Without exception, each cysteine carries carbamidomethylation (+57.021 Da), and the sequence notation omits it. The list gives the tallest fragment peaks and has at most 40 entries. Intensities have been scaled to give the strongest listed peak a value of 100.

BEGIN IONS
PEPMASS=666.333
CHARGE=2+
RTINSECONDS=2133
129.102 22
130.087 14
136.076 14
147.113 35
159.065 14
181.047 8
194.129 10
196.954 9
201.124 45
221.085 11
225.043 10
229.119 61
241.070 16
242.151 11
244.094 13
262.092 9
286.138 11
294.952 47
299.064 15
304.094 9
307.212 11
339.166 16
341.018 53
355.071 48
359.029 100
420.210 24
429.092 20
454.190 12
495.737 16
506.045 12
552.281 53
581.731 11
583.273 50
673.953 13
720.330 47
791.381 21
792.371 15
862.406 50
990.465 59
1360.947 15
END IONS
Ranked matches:
1. IDLGAAAHYTGDK, 99%
Molecular formula: C58H90N16O20; Theoretical neutral mass: 1330.6517 Da; Share of listed intensity explained: 50%; Backbone bonds with an ion: 7 of 12; Protein: Clathrin interactor 1 (CLINT1, Q14677); Taxon: Homo sapiens; Measured neutral mass: 1330.651 Da; Residues the ladder does not order: I1-D2, G4-A5, T10-D12
Peak labels:
m/z 129.102: y1-18
m/z 130.087: y1-17
m/z 136.076: imm Y
m/z 147.113: y1
m/z 201.124: a2
m/z 229.119: b2
m/z 242.151: int(LGA)
m/z 286.138: int(DLG)
m/z 420.210: y4
m/z 495.737: y10^2
m/z 552.281: y11^2
m/z 583.273: y5
m/z 720.330: y6
m/z 862.406: y8
m/z 990.465: y10

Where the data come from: organism=Homo sapiens. The fragmentation method was HCD.